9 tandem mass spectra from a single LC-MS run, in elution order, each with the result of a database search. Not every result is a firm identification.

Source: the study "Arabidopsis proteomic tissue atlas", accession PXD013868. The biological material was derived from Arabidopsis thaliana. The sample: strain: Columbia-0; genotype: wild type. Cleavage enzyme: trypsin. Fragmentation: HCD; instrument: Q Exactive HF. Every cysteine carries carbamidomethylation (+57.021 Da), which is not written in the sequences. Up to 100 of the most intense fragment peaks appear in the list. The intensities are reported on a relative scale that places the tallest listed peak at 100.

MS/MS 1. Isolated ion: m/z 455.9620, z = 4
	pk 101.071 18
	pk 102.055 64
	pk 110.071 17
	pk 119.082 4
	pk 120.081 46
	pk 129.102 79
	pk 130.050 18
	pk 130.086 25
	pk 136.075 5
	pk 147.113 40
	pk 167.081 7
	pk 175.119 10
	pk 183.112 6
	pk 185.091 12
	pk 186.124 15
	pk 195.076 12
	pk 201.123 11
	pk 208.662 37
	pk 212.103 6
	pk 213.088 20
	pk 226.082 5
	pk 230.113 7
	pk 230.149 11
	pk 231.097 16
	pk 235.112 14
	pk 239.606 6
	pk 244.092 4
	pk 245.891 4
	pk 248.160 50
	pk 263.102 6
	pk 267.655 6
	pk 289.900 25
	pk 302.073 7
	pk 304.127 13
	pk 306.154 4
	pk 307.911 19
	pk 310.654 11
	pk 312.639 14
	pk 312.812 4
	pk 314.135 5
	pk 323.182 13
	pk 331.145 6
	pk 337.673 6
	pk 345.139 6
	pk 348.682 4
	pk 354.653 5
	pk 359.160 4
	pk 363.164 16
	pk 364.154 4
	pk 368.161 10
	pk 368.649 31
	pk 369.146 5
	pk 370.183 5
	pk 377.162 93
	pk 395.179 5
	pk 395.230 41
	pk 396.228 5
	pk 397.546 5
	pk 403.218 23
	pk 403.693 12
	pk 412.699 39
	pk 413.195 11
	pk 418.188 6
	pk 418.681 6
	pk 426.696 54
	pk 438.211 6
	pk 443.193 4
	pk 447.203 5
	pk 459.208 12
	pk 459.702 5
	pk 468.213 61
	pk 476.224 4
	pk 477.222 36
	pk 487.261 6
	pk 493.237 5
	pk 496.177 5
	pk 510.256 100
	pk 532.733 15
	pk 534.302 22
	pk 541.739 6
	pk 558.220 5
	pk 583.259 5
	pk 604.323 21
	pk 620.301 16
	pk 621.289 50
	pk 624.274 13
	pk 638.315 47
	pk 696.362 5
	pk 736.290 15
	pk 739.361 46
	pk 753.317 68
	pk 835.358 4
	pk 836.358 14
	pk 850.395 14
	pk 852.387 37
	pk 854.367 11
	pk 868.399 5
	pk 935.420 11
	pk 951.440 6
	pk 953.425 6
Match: KGHDGEEVTETQDFTK - 99%
Modified residues: none
Explained intensity: 75%
Cleavages seen: 13 of 15
Order taken from the database: K1-G2, G5-E6
Peak identities:
101.071	imm. Q
102.055	imm. E
110.071	imm. H
120.081	imm. F
129.102	y1-18
130.086	y1-17
147.113	y1
183.112	int. VT-18
186.124	b2
201.123	int. VT
212.103	int. TQ-18
213.088	int. TE-18
230.113	int. TQ
230.149	y2-18
231.097	int. TE
239.606	b5-17^2
244.092	int. QD
248.160	y2
263.102	int. DF
304.127	b6-17^2
306.154	b3-17
310.654	y5-18^2
312.639	b6^2
323.182	b3
345.139	int. TQD
368.161	b7-18^2
368.649	b7-17^2
370.183	y6^2
377.162	b7^2
395.179	b11^3
395.230	y3
418.188	b8-17^2
426.696	b8^2
438.211	b4
459.208	int. EEVT
468.213	b9-18^2
476.224	y8-18^2
477.222	b9^2
510.256	y4
532.733	b10-18^2
541.739	b10^2
583.259	b11-18^2
620.301	y5-18
621.289	y5-17
624.274	b6
638.315	y5
736.290	b7-17
739.361	y6
753.317	b7
835.358	b8-17
850.395	y7-18
852.387	b8
868.399	y7
935.420	b9-18
951.440	y8-18
953.425	b9

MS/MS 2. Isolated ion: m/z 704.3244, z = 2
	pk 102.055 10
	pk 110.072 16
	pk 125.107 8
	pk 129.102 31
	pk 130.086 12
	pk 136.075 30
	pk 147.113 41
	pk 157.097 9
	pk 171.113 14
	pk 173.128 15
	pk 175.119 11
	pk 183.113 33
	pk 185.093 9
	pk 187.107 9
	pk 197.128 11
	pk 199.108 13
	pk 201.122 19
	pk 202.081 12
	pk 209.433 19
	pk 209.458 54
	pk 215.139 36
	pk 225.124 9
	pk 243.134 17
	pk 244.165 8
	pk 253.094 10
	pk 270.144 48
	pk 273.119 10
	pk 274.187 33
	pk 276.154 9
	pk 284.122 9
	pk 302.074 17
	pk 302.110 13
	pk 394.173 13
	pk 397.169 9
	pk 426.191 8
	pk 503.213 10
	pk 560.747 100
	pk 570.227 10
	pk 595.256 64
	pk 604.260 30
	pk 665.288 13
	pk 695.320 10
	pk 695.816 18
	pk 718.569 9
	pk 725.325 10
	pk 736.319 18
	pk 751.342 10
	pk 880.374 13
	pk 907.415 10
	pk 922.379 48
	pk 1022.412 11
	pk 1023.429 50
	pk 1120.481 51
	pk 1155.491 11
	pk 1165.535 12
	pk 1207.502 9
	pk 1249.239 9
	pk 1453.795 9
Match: LSSPTGEAEEMEK - 90%
Modified residues: none
Explained intensity: 59%
Cleavages seen: 8 of 12
Order taken from the database: L1-S2, G6-E7, E9-M11
Peak identities:
102.055	imm. E
129.102	y1-18
130.086	y1-17
147.113	y1
157.097	int. SP-28
171.113	int. PT-28
173.128	a2
183.113	b2-18
185.093	int. SP
199.108	int. PT
201.122	b2
270.144	b3-18
276.154	y2
503.213	y9-18^2
560.747	y10^2
595.256	y11-18^2
604.260	y11^2
665.288	y5
695.320	prec-18^2
695.816	prec-17^2
736.319	y6
922.379	y8
1023.429	y9
1120.481	y10
1207.502	y11

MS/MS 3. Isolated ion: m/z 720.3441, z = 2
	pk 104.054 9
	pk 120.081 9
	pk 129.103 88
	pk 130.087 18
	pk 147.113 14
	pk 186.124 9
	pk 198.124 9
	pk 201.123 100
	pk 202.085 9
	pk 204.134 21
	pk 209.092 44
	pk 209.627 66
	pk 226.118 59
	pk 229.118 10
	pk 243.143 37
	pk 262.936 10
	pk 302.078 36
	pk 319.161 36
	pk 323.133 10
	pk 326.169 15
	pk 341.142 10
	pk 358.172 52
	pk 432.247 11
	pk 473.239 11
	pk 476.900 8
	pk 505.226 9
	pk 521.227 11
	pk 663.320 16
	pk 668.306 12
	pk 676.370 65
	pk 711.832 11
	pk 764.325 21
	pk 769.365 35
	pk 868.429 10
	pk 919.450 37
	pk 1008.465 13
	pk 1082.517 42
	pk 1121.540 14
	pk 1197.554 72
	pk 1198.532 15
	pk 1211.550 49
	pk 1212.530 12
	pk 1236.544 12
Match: NKDYGGEPFIDGK - 65%; or NKDYGGEPFLDGK - 35%
The I/L forms fit the peaks equally well.
Peak identities under the best match:
120.081	imm. F
129.103	y1-18
130.087	y1-17
147.113	y1
186.124	y2-18
201.123	int. ID-28
204.134	y2
226.118	b2-17
229.118	int. ID
243.143	b2
319.161	y3
341.142	b3-17
358.172	b3
432.247	y4
473.239	int. PFID
521.227	b4
663.320	y12^2
676.370	y6
711.832	prec-17^2
764.325	b7
919.450	y9
1082.517	y10
1121.540	b10
1197.554	y11
1236.544	b11

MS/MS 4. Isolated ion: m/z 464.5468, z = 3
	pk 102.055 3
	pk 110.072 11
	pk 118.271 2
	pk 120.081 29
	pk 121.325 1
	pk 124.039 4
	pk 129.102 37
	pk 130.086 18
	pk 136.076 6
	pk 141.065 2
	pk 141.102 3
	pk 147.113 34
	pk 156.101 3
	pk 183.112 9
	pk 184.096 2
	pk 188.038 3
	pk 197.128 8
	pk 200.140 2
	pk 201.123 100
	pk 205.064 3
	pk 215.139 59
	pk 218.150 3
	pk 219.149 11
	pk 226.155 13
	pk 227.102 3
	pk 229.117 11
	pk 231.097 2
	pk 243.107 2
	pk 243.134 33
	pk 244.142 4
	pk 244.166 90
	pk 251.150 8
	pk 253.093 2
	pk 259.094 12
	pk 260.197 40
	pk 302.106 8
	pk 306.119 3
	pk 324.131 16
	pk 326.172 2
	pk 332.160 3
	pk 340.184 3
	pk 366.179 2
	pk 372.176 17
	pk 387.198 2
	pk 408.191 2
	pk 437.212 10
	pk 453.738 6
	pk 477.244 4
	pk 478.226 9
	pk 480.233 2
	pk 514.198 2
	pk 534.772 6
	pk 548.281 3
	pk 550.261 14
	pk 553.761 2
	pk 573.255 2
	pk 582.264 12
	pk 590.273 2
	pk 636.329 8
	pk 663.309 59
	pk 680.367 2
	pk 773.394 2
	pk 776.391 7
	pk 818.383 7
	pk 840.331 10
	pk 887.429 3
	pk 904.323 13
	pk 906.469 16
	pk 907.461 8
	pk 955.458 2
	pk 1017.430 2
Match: DLGM(+15.99)ADHGGFDLK - 99%
Modified residues: oxidation on M4
Explained intensity: 40%
Cleavages seen: 7 of 12
Order taken from the database: D1-L2, A5-D6, G8-D11
Peak identities:
110.072	imm. H
120.081	imm. F
129.102	y1-18
130.086	y1-17
147.113	y1
201.123	a2
229.117	b2
260.197	y2
324.131	int. ADH
387.198	y7^2
480.233	y9^2
550.261	y11-64^2
553.761	y10^2
573.255	y11-18^2
582.264	y11^2
636.329	y6
773.394	y7

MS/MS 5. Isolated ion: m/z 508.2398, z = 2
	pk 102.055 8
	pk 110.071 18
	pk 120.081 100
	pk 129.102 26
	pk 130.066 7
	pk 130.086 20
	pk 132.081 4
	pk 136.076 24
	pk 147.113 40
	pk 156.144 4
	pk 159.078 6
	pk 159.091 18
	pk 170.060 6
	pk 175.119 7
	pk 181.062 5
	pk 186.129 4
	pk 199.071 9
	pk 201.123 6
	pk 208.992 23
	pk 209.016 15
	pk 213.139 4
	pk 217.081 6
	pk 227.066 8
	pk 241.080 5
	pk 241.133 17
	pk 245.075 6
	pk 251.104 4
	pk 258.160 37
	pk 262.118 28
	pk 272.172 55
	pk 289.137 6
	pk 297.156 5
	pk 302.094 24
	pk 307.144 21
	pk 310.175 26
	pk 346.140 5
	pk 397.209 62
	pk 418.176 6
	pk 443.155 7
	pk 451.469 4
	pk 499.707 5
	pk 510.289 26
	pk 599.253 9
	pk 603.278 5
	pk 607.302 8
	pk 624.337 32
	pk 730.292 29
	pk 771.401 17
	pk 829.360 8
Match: EDFNISYK - 99%
Modified residues: none
Explained intensity: 54%
Cleavages seen: 6 of 7
Order taken from the database: E1-D2
Peak identities:
102.055	a1
120.081	imm. F
129.102	y1-18
130.086	y1-17
136.076	imm. Y
147.113	y1
201.123	int. IS
217.081	a2
227.066	b2-18
245.075	b2
251.104	int. SY
262.118	int. FN
310.175	y2
397.209	y3
510.289	y4
607.302	y5-17
624.337	y5
771.401	y6

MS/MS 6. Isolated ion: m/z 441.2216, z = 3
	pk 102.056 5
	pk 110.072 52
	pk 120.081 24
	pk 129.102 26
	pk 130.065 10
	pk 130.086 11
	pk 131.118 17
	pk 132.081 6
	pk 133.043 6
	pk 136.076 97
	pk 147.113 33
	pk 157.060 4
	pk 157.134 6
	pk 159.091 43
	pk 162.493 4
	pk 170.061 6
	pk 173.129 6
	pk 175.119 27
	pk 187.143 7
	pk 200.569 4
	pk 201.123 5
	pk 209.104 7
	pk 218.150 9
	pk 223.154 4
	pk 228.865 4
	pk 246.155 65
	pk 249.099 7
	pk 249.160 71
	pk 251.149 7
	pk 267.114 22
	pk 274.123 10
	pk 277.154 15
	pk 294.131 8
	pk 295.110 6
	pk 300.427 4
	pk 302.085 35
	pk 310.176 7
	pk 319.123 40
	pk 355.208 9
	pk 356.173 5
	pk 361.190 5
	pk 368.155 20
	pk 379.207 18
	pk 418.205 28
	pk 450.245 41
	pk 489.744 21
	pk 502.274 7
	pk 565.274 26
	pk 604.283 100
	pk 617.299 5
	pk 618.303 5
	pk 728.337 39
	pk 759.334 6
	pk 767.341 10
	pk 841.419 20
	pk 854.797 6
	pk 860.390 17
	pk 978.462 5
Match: LTEHLYDAGFR - 99%
Modified residues: none
Explained intensity: 36%
Cleavages seen: 7 of 10
Order taken from the database: L1-E3, G9-F10
Peak identities:
102.056	imm. E
110.072	imm. H
120.081	imm. F
136.076	imm. Y
175.119	y1
187.143	a2
368.155	int. TEH
379.207	y3
450.245	y4
489.744	y8^2
565.274	y5
728.337	y6
841.419	y7

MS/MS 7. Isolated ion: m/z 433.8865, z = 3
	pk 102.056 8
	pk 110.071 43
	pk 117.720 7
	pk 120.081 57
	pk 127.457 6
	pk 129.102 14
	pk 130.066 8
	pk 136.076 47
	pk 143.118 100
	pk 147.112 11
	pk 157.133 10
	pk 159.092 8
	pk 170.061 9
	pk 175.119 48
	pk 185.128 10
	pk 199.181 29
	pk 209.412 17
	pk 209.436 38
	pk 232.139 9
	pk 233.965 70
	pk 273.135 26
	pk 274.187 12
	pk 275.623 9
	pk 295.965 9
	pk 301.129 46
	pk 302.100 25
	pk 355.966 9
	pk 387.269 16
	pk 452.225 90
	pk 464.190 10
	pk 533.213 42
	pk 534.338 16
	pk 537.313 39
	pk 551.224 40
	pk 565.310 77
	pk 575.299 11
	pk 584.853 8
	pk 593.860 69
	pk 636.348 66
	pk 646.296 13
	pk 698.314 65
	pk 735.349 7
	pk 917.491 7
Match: HYYSIAINYR - 99%
Modified residues: none
Explained intensity: 46%
Cleavages seen: 7 of 9
Order taken from the database: H1-Y2, N8-Y9
Peak identities:
110.071	imm. H
136.076	imm. Y
157.133	int. IA-28
175.119	y1
185.128	int. IA
273.135	a2
301.129	b2
452.225	y3
464.190	b3
533.213	b4-18
551.224	b4
565.310	y4
636.348	y5
646.296	b5-18
735.349	b6

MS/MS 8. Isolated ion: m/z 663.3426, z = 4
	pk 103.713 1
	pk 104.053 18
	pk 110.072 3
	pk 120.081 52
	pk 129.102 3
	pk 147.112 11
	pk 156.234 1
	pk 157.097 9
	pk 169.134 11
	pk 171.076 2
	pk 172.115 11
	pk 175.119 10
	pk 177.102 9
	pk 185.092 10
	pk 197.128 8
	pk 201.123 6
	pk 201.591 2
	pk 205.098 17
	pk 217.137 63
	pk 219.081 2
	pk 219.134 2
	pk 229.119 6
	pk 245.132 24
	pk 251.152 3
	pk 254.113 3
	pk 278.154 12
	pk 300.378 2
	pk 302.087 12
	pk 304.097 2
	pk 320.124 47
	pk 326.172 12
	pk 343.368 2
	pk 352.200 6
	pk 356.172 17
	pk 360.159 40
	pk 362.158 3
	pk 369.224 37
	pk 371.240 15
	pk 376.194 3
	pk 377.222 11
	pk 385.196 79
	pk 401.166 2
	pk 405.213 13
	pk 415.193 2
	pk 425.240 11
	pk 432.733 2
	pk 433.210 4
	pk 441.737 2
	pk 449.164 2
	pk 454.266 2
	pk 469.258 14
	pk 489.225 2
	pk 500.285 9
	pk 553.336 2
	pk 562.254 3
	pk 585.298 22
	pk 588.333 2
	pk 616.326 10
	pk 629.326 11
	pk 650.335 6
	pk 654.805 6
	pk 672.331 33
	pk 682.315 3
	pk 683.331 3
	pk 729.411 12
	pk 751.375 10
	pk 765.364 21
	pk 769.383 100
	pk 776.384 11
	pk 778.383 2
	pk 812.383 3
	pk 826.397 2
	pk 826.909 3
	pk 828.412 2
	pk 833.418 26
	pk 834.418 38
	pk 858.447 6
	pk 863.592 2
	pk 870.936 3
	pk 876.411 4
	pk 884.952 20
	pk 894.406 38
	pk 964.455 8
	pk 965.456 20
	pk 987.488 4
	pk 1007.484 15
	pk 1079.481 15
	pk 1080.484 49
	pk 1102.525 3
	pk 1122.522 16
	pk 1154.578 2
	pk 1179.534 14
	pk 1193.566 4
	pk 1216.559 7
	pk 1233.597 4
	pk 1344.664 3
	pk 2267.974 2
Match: FAHLFLEEDNKPVEVLPSSEPPR - 99%
Modified residues: none
Explained intensity: 40%
Cleavages seen: 15 of 22
Order taken from the database: F1-H3, P12-V15, S19-E20
Peak identities:
110.072	imm. H
120.081	imm. F
175.119	y1
326.172	int. PVE
352.200	y3-17
356.172	b3
369.224	y3
376.194	y7-18^2
385.196	y7^2
401.166	int. PSSE
425.240	int. PVEV
432.733	y8-18^2
441.737	y8^2
454.266	int. KPVE
469.258	b4
585.298	y5
588.333	a5
616.326	b5
672.331	y6
729.411	b6
751.375	y7-18
769.383	y7
826.397	b14-18^2
826.909	b14-17^2
858.447	b7
884.952	b15^2
987.488	b8
1102.525	b9
1216.559	b10
1344.664	b11
Likely also present: FGDLEDCIVMK, 2+, precursor 663.81. Ions: y1 147.112, b2 205.098, y2 278.154, b3 320.124, y3 377.222, b4 433.210, b5 562.254, y5 650.335, y6 765.364, y7 894.406, y8 1007.484, y9 1122.522, y10 1179.534

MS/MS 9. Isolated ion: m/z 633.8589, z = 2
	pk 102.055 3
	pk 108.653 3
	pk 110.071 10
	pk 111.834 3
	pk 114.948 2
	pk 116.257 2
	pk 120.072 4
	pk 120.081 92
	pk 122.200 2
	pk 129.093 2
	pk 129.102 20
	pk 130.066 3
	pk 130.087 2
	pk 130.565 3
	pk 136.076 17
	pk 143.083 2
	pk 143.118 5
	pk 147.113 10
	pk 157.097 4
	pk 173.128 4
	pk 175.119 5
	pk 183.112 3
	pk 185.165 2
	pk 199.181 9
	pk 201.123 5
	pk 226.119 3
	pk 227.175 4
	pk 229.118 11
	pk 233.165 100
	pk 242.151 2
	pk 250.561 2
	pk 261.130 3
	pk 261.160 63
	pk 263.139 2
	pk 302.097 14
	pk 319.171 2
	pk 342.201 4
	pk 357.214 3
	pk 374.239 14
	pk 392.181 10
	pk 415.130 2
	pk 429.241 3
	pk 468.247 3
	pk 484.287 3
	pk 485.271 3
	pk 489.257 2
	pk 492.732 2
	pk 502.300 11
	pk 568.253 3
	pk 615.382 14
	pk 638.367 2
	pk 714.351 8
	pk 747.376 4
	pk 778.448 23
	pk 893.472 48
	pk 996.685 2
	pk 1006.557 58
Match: FLIDYIQNLK - 99%
Modified residues: none
Explained intensity: 82%
Cleavages seen: 7 of 9
Order taken from the database: F1-L2, N8-L9
Peak identities:
120.081	imm. F
129.102	y1-18
130.087	y1-17
136.076	imm. Y
147.113	y1
199.181	int. LI-28
201.123	int. ID-28
227.175	int. LI
229.118	int. ID
233.165	a2
242.151	int. IQ
261.160	b2
342.201	int. LID
357.214	y3-17
374.239	b3
392.181	int. IDY
484.287	y4-18
485.271	y4-17
502.300	y4
615.382	y5
778.448	y6
893.472	b7
1006.557	y8